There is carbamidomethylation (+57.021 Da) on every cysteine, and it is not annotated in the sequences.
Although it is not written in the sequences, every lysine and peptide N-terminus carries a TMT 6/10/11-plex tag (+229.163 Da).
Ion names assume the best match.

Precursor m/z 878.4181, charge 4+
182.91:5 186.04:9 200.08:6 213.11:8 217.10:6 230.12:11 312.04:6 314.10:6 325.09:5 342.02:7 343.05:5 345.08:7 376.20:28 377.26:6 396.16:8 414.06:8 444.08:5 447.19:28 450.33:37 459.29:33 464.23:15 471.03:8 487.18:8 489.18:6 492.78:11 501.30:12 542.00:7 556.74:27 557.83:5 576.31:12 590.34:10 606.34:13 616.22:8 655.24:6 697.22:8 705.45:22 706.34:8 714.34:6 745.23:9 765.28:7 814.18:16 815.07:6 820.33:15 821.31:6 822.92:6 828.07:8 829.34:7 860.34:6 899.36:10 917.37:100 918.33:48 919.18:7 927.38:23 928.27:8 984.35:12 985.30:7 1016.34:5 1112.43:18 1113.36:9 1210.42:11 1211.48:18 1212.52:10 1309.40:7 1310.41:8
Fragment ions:
- y1, 376.20
- y2, 447.19
- y3, 576.31
- y4, 705.45
- y5, 820.33
- y6, 917.37
- y7, 1016.34
- b2, 487.18
- b3, 616.22
- b4, 745.23
- b8, 1210.42
- b9, 1309.40
- y6-H2O, 899.36
- b6-H3PO4, 927.38
- b6-H3PO4^2, 464.23
- b7-H3PO4, 984.35
- b7-H3PO4^2, 492.78
- b8-H3PO4, 1112.43
- b8-H3PO4^2, 556.74
- b9-H3PO4, 1211.48
- b13-H3PO4^2, 828.07
- a2 or y6^2, 459.29
- y1+i, 377.26
- y4+i, 706.34
- y5+i, 821.31
- y6+i, 918.33
- b6-H3PO4+i, 928.27
- b7-H3PO4+i, 985.30
- b8-H3PO4+i, 1113.36
- b9-H3PO4+i, 1212.52
Peptide: QEEES(ph)LGQVTDQVEVNAQNSVPDEEAK (confidence 0.99)
Mods: phosphorylation on S5 | Error: -0.6 ppm | Matched intensity: 65% | Bonds covered: 12 of 26 | Source protein: Caldesmon (CALD1, Q05682) | Position in protein: 54-80 | Protein's organism: Homo sapiens | Order not fixed by the main ion series: Q1-E2, S5-Q8, T10-S20

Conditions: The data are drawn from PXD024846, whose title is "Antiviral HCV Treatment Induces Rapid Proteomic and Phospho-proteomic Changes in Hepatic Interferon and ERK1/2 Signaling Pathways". The material is from Homo sapiens. Sample conditions: material: liver biopsy; clinical group: chronic hepatitis C virus infection; treatment: before and after direct-acting antiviral therapy mixed in TMT plex. The mass spectrometer was Orbitrap Fusion. Fragment tolerance: 0.5 m/z.